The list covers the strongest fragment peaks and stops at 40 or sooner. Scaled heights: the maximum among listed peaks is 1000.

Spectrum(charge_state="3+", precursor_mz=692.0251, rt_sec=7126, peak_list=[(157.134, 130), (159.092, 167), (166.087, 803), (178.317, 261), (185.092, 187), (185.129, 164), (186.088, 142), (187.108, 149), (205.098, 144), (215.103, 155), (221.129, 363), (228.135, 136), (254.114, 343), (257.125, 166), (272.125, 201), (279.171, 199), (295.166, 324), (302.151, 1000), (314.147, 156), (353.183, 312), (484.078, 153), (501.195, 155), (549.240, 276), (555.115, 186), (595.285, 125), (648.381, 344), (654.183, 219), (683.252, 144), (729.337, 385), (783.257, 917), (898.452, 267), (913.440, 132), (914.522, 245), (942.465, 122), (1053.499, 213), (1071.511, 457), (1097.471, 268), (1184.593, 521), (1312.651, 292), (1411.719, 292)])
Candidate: [Acetyl]-AASVEQREGTIQVQGQALF
Conf.: 99%
Molecular formula: C89H144N26O31
Monoisotopic mass: 2073.0491 Da
Mass error: +2.1 ppm
Intensity explained: 40%
Backbone bonds with an ion: 9 of 18
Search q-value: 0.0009
From protein: Putative protein-lysine deacylase ABHD14B (ABHD14B, Q96IU4)
Protein's organism: Homo sapiens
Measured neutral mass: 2073.053 Da
Residues whose order the peaks leave open: A1-A2, V4-E8, G9-T10, Q14-A17
Labelled peaks: 166.087 = y1 | 279.171 = y2 | 185.092 = b2 | 272.125 = b3 | 913.440 = b8 | 1071.511 = b10 | 1184.593 = b11 | 1312.651 = b12 | 1411.719 = b13 | 898.452 = b17++ | 254.114 = b3-H2O | 353.183 = b4-H2O | 1053.499 = b10-H2O | 257.125 = int. GQA | 314.147 = int. QGQ

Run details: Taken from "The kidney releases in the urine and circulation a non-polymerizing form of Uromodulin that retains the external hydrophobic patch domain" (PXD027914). The sample was sourced from Homo sapiens. The sample: method: Orbitrap Fusion Lumos, chymotrypsin digest, EThcD. The digestion used chymotrypsin. Peptides were fragmented with HCD.